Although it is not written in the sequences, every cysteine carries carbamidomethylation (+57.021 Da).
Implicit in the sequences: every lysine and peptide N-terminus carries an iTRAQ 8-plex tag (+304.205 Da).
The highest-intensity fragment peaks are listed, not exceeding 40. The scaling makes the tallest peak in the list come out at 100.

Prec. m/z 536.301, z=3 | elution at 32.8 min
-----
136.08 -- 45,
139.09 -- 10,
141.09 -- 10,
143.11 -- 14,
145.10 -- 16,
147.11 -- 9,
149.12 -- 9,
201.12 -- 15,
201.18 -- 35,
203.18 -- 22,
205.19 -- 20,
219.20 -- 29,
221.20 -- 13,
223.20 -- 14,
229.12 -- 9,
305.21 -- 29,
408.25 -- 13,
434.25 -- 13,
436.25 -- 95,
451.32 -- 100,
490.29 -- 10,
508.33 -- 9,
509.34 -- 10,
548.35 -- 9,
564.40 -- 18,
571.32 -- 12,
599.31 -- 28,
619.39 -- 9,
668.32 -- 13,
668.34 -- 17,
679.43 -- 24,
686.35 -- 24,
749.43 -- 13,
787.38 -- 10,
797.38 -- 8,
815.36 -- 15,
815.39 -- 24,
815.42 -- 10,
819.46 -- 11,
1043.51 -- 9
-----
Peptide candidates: {"MYSEIDIK": "99%"}
Mods: only the fixed ones | Monoisotopic mass: 1605.8898 Da | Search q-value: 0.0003 | From protein: 116 kDa U5 small nuclear ribonucleoprotein component (EFTUD2, A0ABI7WSW4) | Protein positions: 656-663 | Organism: Felis catus | Observed mass: 1605.881 Da
Assigned peaks:
y(1): 451.32
b(1): 436.25
immonium Y: 136.08
cleaved tag: 305.21
b(2): 599.31
b(3): 686.35
y(3): 679.43
b(4): 815.39
y(2): 564.40
b(3)-H2O: 668.34
ID-CO internal: 201.12
a(1): 408.25
a(2): 571.32
ID internal: 229.12
b(6): 1043.51
b(4)-H2O: 797.38

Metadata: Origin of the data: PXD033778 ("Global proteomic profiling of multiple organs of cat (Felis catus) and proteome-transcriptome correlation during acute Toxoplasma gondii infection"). Source organism: Felis catus. The sample was digested using trypsin. These spectra were measured on TripleTOF 5600.